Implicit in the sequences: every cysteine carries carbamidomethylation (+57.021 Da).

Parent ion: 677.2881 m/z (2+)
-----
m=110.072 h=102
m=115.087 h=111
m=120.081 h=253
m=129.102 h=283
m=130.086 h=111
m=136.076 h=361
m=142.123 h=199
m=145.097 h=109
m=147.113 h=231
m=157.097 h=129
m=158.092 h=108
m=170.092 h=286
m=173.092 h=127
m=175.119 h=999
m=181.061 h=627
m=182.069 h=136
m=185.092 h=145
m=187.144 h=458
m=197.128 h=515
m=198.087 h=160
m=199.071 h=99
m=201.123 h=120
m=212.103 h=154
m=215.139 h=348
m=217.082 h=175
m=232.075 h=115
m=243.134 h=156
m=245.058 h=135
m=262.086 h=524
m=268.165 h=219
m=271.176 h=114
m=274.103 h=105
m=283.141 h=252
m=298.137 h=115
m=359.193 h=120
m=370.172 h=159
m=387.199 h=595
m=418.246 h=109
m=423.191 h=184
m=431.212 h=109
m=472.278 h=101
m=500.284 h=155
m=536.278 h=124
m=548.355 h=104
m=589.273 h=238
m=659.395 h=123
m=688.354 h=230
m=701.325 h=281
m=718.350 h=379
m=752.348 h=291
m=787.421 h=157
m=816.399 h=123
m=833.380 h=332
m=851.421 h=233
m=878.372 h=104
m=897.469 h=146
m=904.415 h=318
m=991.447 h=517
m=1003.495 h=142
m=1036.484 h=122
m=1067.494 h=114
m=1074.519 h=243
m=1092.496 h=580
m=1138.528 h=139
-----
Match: NM(ox)TSADW(diox)LPDR
How sure: 90%
Modified residues: oxidation on M2 and dioxidation on W7 | Molecular formula: C55H84N16O22S | Calculated monoisotopic mass: 1352.5667 Da | Backbone bonds with an ion: 8 of 10 | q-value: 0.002 | Observed mass: 1352.562 Da
Explained peaks: 158.09 [y1-NH3] | 175.12 [y1] | 198.09 [b2-CH4SO] | 245.06 [b2-NH3] | 262.09 [b2] | 274.10 [internal-SAD] | 370.17 [y3-NH3] | 387.20 [y3] | 500.28 [y4] | 701.33 [y5-NH3] | 718.35 [y5] | 833.38 [y6] | 904.42 [y7] | 991.45 [y8] | 1092.50 [y9]

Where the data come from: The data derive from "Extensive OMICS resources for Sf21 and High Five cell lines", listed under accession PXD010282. Organisms in this study: Spodoptera frugiperda and Trichoplusia ni. Recorded for this sample: strain: Sf21; material: cells; extract: tryptic peptides, high pH reversed-phase prefractionated; method: MaxQuant Andromeda peak list, HCD FTMS. Digestion: trypsin. Charge deconvolution was applied to those fragments whose charge was readable.